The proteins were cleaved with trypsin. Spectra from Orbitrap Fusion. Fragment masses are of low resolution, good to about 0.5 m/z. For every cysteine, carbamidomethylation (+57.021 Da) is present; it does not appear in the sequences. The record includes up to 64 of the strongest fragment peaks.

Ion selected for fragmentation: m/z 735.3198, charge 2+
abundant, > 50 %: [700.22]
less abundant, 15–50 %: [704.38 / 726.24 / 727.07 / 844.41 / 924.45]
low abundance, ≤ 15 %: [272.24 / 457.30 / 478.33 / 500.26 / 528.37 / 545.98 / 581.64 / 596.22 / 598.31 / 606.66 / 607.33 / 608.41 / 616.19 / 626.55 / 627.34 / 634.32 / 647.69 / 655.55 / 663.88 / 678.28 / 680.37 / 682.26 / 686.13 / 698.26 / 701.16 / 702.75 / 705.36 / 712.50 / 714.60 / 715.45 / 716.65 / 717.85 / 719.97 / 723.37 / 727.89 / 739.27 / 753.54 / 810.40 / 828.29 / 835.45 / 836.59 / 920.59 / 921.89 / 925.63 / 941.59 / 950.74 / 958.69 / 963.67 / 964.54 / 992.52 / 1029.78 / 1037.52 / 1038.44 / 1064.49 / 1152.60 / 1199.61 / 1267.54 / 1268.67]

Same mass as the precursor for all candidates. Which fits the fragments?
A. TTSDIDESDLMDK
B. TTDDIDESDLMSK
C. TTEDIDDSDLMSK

It's B: TTDDIDESDLMSK.

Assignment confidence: 0.99
What each peak is: 478.33 -> y4, 680.37 -> y6, 924.45 -> y8, 1037.52 -> y9, 1152.60 -> y10, 1267.54 -> y11, 992.52 -> b9, 528.37 -> b5-18, 726.24 -> precursor-18(2+), 925.63 -> y8 13C, 1268.67 -> y11 13C